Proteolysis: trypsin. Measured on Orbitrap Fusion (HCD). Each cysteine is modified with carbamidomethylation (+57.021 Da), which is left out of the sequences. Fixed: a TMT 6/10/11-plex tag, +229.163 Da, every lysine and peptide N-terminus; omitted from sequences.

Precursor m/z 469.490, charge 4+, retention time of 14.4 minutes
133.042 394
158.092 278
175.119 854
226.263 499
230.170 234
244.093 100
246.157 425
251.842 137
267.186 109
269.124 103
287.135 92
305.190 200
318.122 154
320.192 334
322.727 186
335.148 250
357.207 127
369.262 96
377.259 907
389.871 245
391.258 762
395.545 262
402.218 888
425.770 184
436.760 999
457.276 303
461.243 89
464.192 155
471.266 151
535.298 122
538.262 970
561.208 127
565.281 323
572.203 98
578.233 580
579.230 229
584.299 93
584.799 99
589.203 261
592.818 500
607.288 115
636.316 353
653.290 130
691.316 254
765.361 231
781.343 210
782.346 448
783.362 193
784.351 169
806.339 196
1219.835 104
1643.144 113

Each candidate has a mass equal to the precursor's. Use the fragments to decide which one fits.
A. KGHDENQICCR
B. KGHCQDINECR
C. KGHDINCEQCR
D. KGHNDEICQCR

Final answer: B, KGHCQDINECR.

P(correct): 99%
Explained peaks: 175.119 y1 | 335.148 y2 | 464.192 y3 | 578.233 y4 | 691.316 y5 | 806.339 y6 | 322.727 b2^2 | 391.258 b3^2 | 471.266 b4^2 | 535.298 b5^2 | 357.207 b5^3 | 592.818 b6^2 | 395.545 b6^3 | 158.092 y1-17 | 318.122 y2-17 | 561.208 y4-17 | 584.299 b6-17^2 | 133.042 C(cam) immonium | 230.170 cleaved tag | 584.799 b6-17^2 isotope